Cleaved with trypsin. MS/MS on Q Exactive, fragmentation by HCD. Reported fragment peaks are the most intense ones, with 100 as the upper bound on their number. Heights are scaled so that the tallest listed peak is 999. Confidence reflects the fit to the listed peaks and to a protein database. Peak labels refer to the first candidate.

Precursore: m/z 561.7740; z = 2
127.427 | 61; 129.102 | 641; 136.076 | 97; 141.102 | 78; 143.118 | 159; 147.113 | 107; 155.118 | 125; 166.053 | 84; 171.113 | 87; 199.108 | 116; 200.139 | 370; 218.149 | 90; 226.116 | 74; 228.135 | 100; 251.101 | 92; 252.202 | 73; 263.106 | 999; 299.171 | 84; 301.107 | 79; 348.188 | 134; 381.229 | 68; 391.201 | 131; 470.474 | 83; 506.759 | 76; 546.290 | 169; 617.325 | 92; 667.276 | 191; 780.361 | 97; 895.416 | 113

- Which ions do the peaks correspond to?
  147.113 (y1); 348.188 (y3); 546.290 (y5); 617.325 (y6); 895.416 (y8); 228.135 (b2); 129.102 (y1-H2O); 200.139 (a2); 136.076 (imm(Y))

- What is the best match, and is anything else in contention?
  NIDYAPTNSK, probability 0.99

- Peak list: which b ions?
  b2.

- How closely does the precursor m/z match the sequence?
  By calculation the m/z is 561.7749, which means an error of -1.7 ppm.

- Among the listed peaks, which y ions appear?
  y1, y3, y5, y6 and y8.

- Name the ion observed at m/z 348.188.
  The peak at m/z 348.188 belongs to y3, i.e. the last 3 residues (NSK), charge 1+.